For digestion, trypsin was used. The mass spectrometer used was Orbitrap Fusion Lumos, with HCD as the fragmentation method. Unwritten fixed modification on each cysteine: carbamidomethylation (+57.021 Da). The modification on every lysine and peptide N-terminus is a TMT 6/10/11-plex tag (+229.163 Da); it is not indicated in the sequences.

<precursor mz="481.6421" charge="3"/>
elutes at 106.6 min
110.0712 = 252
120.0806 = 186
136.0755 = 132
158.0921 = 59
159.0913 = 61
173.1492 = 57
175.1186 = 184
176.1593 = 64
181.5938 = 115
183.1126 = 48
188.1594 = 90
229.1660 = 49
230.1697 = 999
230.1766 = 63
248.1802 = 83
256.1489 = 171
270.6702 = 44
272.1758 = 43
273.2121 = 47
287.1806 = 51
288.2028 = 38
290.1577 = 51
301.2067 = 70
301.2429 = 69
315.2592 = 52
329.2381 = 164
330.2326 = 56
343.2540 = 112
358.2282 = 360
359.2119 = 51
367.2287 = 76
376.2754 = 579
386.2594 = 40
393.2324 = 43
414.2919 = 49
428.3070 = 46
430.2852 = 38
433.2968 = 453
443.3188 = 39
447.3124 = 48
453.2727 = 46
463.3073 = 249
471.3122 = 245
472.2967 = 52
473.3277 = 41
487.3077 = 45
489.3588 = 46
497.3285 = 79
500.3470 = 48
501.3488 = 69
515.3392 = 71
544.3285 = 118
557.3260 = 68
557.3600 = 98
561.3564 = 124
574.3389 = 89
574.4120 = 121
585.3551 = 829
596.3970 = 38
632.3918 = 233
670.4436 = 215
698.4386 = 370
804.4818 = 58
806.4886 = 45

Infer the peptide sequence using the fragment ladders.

For precursor m/z 481.6421 and charge 3+: neutral mass 1441.904 Da.

Start at 19.018 (water plus a proton) and follow the y series from the C-terminus:
y1 376.2754: +357.2576 = K(+229.16)
y2 433.2968: +57.0214 = G
y3 561.3564: +128.0596 = Q
y4 632.3918: +71.0354 = A
MH+ - last y ion: 810.52 = a gap (residues unknown)

Stepping through the b ions from the N-terminus, beginning from a proton (1.007):
b1 358.2282: +357.2209 = Q with the terminal +229.16
b2 471.3122: +113.0840 = L/I
b3 585.3551: +114.0429 = N
b4 698.4386: +113.0835 = L/I

Joining the ladders at b 698.4386 and y 632.3918: 113.09 = L/I

The spectrum is assigned to QLNLIAQGK, calculated mass 1441.902 Da. Telling L from I takes more than these masses.

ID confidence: 99%
Explained peaks: 230.1697 [cleaved tag], 330.2326 [a1+], 358.2282 [b1+], 376.2754 [y1+], 433.2968 [y2+], 443.3188 [a2+], 471.3122 [b2+], 544.3285 [y3-NH3+], 557.3600 [a3+], 561.3564 [y3+], 585.3551 [b3+], 632.3918 [y4+], 670.4436 [a4+], 698.4386 [b4+]